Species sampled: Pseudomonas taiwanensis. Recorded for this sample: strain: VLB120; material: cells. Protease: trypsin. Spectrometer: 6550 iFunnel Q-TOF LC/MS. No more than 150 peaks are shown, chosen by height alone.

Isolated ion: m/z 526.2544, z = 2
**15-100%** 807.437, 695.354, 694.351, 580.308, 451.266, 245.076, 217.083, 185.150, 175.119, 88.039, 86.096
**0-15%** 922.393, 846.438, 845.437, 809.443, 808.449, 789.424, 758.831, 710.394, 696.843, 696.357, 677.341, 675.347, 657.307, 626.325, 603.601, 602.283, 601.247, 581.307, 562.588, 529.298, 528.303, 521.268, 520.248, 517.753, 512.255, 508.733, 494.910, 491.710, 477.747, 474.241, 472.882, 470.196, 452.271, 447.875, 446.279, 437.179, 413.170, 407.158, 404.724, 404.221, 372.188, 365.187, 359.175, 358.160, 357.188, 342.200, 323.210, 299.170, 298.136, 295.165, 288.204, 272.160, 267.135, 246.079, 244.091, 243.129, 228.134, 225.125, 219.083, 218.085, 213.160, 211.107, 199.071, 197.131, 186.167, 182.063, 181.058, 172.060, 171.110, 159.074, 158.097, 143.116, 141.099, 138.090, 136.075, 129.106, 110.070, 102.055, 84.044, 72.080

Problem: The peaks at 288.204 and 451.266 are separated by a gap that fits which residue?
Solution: The gap comes to 163.062. The residue that fits is tyrosine (Y), residue mass 163.063.

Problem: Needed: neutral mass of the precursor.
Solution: Computed: 1050.494 Da. Method: (m/z − 1.00728) × 2.

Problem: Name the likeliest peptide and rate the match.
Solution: DEINEYLR (confidence 99%)

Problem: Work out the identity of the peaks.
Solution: 175.119 [y1+ +R], 288.204 [y2+ +L], 451.266 [y3+ +Y], 580.308 [y4+ +E], 694.351 [y5+ +N], 807.437 [y6+ +I], 404.221 [y6++], 245.076 [b2+ +DE], 358.160 [b3+ +I], 601.247 [b5+ +NE], 789.424 [y6-H2O+], 88.039 [a1+], 217.083 [a2+], 228.134 [internal IN], 244.091 [internal NE], 407.158 [internal NEY], 84.044 [imm. E-H2O], 86.096 [imm. L/I], 102.055 [imm. E], 136.075 [imm. Y], 218.085 [a2+ iso1], 246.079 [b2+ iso1], 404.724 [y6++ iso1], 452.271 [y3+ iso1], 581.307 [y4+ iso1], 695.354 [y5+ iso1], 696.357 [y5+ iso2]

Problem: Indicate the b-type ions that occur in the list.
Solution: b2, b3 and b5.

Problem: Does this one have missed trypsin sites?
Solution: None.

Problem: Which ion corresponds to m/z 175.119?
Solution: The peak at m/z 175.119 comes from y1+, that is, the last residue (R), charge 1+.